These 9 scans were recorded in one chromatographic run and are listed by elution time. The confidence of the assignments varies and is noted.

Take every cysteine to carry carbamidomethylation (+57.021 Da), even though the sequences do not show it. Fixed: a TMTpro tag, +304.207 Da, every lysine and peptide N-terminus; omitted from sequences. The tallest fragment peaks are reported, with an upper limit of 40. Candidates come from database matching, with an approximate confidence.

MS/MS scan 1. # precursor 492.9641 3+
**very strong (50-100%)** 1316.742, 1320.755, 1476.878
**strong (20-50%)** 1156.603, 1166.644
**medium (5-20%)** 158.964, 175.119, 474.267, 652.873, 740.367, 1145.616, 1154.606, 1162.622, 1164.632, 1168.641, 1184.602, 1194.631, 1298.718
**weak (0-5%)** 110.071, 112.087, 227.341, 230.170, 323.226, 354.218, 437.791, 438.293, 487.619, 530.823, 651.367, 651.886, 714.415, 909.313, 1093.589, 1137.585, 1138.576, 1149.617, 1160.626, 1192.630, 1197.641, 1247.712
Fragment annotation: 110.071 [immonium H] | 112.087 [immonium R-NH3] | 175.119 [y1] | 437.791 [b2++] | 438.293 [b2++ 13C] | 474.267 [y4] | 530.823 [b4++] | 651.886 [b6++] | 740.367 [y6] | 1476.878 [precursor]
Best hit: KHEGLER
Confidence: 0.90
Alternatives: nothing close
Precursor mass error: -0.1 ppm
Bonds covered: 5 of 6
Residues the ladder does not order: L5-E6

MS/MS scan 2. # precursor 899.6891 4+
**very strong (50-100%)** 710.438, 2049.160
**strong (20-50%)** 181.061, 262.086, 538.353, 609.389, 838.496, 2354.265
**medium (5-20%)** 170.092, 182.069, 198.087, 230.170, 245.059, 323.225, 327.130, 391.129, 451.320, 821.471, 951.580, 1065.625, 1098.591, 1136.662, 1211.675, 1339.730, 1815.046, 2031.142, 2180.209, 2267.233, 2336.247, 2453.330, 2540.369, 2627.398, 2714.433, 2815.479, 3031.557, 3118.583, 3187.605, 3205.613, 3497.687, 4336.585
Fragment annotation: 451.320 [y1] | 538.353 [y2] | 609.389 [y3] | 710.438 [y4] | 821.471 [y5-NH3] | 838.496 [y5] | 951.580 [y6] | 1065.625 [y7] | 1136.662 [y8]
Best hit: NM(+15.99)ESSSETSSSVSSMPHSSSIANLQTASK
Confidence: 0.65
Alternatives: NMESSSETSSSVSSM(+15.99)PHSSSIANLQTASK (0.25)
Same sequence; the site is what is uncertain.
From protein: Dmx-like 2 (Dmxl2, F1M3W5)
Location: 943-971
Taxon: Rattus norvegicus

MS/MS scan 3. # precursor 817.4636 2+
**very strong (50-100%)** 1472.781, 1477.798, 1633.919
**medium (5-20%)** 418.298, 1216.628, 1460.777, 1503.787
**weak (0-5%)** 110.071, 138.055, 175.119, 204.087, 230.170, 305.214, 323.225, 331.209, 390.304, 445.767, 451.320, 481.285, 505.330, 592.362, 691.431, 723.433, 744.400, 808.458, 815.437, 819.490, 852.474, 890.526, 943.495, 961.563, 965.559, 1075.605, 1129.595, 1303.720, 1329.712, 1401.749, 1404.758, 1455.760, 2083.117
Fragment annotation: 175.119 [y1] | 305.214 [cleaved tag] | 331.209 [y3] | 390.304 [a1] | 418.298 [b1] | 505.330 [b2] | 592.362 [b3] | 691.431 [b4] | 744.400 [y7] | 808.458 [precursor-H2O++] | 815.437 [y8] | 819.490 [b5] | 890.526 [b6] | 943.495 [y9] | 961.563 [b7] | 1075.605 [b8] | 1129.595 [y11] | 1216.628 [y12] | 1303.720 [b10] | 1633.919 [precursor]
Best hit: LSSVQAANVEVGR
Confidence: 0.99
Alternatives: nothing close
Precursor mass error: +0.4 ppm
Bonds covered: 10 of 12
From protein: Microtubule-actin crosslinking factor 1 (Macf1, M9MMM9)
Location: 2959-2971
Taxon: Rattus norvegicus
Residues the ladder does not order: V9-E10, V11-G12

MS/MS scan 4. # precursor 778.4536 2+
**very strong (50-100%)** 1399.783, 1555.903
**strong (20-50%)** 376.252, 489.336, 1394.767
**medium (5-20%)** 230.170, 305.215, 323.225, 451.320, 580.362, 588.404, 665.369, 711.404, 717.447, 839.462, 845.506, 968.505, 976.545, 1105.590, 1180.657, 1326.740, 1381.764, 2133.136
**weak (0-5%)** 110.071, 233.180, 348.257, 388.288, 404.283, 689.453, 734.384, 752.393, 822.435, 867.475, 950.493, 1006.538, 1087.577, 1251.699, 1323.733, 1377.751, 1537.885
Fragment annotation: 305.215 [cleaved tag] | 348.257 [a1] | 376.252 [b1] | 451.320 [y1] | 489.336 [b2] | 580.362 [y2] | 588.404 [b3] | 689.453 [a4] | 711.404 [y3] | 717.447 [b4] | 822.435 [y4-NH3] | 839.462 [y4] | 845.506 [b5] | 950.493 [y5-H2O] | 968.505 [y5] | 976.545 [b6] | 1087.577 [b7-H2O] | 1105.590 [b7] | 1180.657 [y7] | 1555.903 [precursor]
Best hit: ALVEQMEK
Confidence: 0.99
Alternatives: nothing close
Precursor mass error: -0.7 ppm
Bonds covered: 7 of 7
From protein: Dual E2 ubiquitin-conjugating enzyme/E3 ubiquitin-protein ligase BIRC6 (Birc6, A0A0G2JZ53)
Location: 2341-2348
Taxon: Rattus norvegicus
Residues the ladder does not order: none

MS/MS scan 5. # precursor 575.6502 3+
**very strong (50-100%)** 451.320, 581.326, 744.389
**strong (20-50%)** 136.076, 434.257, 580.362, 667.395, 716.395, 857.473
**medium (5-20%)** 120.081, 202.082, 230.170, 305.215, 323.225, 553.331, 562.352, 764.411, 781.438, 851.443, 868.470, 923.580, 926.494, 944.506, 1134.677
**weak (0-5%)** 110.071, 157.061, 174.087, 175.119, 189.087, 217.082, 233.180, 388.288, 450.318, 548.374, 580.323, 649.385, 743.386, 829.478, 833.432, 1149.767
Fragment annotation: 120.081 [immonium F] | 136.076 [immonium Y] | 174.087 [int(SN-CO)] | 189.087 [int(SE-CO)] | 202.082 [int(SN)] | 217.082 [int(SE)] | 305.215 [cleaved tag] | 434.257 [b1] | 451.320 [y1] | 553.331 [a2] | 562.352 [y2-H2O] | 580.362 [y2] | 581.326 [b2] | 649.385 [y3-H2O] | 667.395 [y3] | 716.395 [a3] | 744.389 [b3] | 764.411 [y4-NH3] | 781.438 [y4] | 829.478 [a4] | 851.443 [y5-NH3] | 857.473 [b4] | 868.470 [y5] | 926.494 [b5-H2O] | 944.506 [b5]
Best hit: EFYLSNSEK
Confidence: 0.99
Alternatives: nothing close
Precursor mass error: +0.6 ppm
Bonds covered: 8 of 8
From protein: Palmitoyltransferase (Zdhhc20, E9PT74)
Location: 142-150
Taxon: Rattus norvegicus
Residues the ladder does not order: none

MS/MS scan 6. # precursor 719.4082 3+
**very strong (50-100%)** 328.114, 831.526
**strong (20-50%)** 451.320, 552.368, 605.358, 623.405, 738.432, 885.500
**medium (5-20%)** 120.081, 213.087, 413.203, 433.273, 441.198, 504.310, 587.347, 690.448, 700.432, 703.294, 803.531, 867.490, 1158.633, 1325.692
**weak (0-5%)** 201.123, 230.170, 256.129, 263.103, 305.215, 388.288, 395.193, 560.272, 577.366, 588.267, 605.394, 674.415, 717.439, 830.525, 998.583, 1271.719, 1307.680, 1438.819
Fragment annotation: 120.081 [immonium F] | 213.087 [int(PD)] | 263.103 [int(FD)] | 305.215 [cleaved tag] | 328.114 [int(PDD)] | 433.273 [b1] | 441.198 [int(IPDD)] | 451.320 [y1] | 504.310 [b2] | 552.368 [y2] | 577.366 [a3] | 587.347 [b3-H2O] | 588.267 [int(PDDIF)] | 605.358 [b3] | 605.394 [y3-H2O] | 623.405 [y3] | 700.432 [b4-H2O] | 703.294 [int(PDDIFD)] | 738.432 [y4] | 803.531 [a5] | 831.526 [b5] | 867.490 [y5-H2O] | 885.500 [y5] | 998.583 [y6] | 1158.633 [b8] | 1271.719 [b9] | 1307.680 [y9-H2O] | 1325.692 [y9]
Best hit: QATLIPDDIFDATK
Confidence: 0.99
Alternatives: nothing close
Precursor mass error: +0.3 ppm
Bonds covered: 10 of 13
From protein: Leucine rich repeat containing 40 (Lrrc40, A0A8I6GL58)
Location: 410-423
Taxon: Rattus norvegicus
Residues the ladder does not order: P6-D8

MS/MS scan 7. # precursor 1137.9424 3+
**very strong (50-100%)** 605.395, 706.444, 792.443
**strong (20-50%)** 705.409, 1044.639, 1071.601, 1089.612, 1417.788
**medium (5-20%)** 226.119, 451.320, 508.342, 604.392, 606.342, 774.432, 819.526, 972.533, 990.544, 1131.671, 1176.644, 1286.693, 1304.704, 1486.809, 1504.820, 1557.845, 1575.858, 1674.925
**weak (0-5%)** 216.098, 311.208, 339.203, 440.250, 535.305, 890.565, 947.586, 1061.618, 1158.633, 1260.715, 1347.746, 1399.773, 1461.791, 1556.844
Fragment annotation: 216.098 [int(SQ)] | 226.119 [int(PGA)] | 339.203 [int(PGAI)] | 440.250 [int(PGAIT)] | 451.320 [y1] | 508.342 [y2] | 535.305 [b2] | 605.395 [y3] | 606.342 [b3] | 705.409 [b4] | 706.444 [y4] | 774.432 [b5-H2O] | 792.443 [b5] | 819.526 [y5] | 890.565 [y6] | 947.586 [y7] | 972.533 [b7-H2O] | 990.544 [b7] | 1044.639 [y8] | 1061.618 [a8] | 1071.601 [b8-H2O] | 1089.612 [b8] | 1131.671 [y9] | 1158.633 [b9-H2O] | 1176.644 [b9] | 1260.715 [y10] | 1286.693 [b10-H2O] | 1304.704 [b10] | 1347.746 [y11] | 1399.773 [b11-H2O] | 1417.788 [b11] | 1461.791 [y12] | 1486.809 [b12-H2O] | 1504.820 [b12] | 1557.845 [b13-H2O] | 1575.858 [b13] | 1674.925 [b14]
Best hit: TEAVSPTVSQLSAVFENSESPGAITPGK
Confidence: 0.99
Alternatives: nothing close
Precursor mass error: -0.4 ppm
Bonds covered: 24 of 27
From protein: Neurabin-1 (Ppp1r9a, O35867)
Location: 195-222
Taxon: Rattus norvegicus
Residues the ladder does not order: T1-E2, P6-T7, F15-E16

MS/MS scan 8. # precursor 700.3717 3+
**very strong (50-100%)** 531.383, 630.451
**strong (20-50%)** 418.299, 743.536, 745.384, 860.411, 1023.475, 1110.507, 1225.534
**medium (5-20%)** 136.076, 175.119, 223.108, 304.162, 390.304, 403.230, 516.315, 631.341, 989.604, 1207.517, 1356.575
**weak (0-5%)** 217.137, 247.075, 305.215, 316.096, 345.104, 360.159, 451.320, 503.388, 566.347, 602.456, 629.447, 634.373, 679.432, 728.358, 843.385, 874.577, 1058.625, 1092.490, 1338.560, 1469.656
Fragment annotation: 136.076 [immonium Y] | 175.119 [y1] | 247.075 [int(MD)] | 304.162 [y2] | 305.215 [cleaved tag] | 345.104 [int(DND)] | 360.159 [int(IMD)] | 390.304 [a1] | 403.230 [y3] | 418.299 [b1] | 503.388 [a2] | 516.315 [y4] | 531.383 [b2] | 602.456 [a3] | 630.451 [b3] | 631.341 [y5] | 728.358 [y6-NH3] | 743.536 [b4] | 745.384 [y6] | 843.385 [y7-NH3] | 860.411 [y7] | 874.577 [b5] | 989.604 [b6] | 1023.475 [y8] | 1058.625 [b7-H2O] | 1092.490 [y9-H2O] | 1110.507 [y9] | 1207.517 [y10-H2O] | 1225.534 [y10] | 1338.560 [y11-H2O] | 1356.575 [y11] | 1469.656 [y12]
Best hit: IIVIMDSYDNDLVER
Confidence: 0.99
Alternatives: nothing close
Precursor mass error: -0.4 ppm
Bonds covered: 14 of 14
From protein: Long-chain-fatty-acid--CoA ligase 1 (Acsl1, P18163)
Location: 224-238
Taxon: Rattus norvegicus
Residues the ladder does not order: none

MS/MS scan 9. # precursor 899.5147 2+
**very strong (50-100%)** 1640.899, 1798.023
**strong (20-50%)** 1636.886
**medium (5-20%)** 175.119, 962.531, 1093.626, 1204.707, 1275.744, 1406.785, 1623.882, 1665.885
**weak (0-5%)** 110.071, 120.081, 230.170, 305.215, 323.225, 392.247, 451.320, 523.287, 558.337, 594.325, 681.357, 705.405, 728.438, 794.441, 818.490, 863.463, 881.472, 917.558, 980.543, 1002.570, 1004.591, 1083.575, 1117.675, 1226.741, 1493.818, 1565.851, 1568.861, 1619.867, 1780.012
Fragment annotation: 120.081 [immonium F] | 175.119 [y1] | 305.215 [cleaved tag] | 392.247 [b1] | 523.287 [b2] | 558.337 [y5] | 594.325 [b3] | 681.357 [b4] | 705.405 [y6] | 794.441 [b5] | 818.490 [y7] | 863.463 [b6-H2O] | 881.472 [b6] | 917.558 [y8] | 962.531 [b7-H2O] | 980.543 [b7] | 1004.591 [y9] | 1093.626 [b8] | 1117.675 [y10] | 1204.707 [y11] | 1275.744 [y12] | 1406.785 [y13] | 1798.023 [precursor]
Best hit: SMASLSVLFGQVVR
Confidence: 0.99
Alternatives: nothing close
Precursor mass error: +0.3 ppm
Bonds covered: 10 of 13
From protein: Mitochondrial potassium channel ATP-binding subunit (Abcb8, Q5RKI8)
Location: 406-419
Taxon: Rattus norvegicus
Residues the ladder does not order: G10-V13

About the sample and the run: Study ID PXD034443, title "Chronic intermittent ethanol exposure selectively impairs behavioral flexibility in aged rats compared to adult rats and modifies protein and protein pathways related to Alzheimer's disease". The sample comes from Rattus norvegicus. The sample: material: hippocampus; time: young adult (8 weeks old at start); tmt mix: ethanol gavage and water gavage rats; fraction: 2. Digestion enzyme: trypsin. Measured on Q Exactive HF.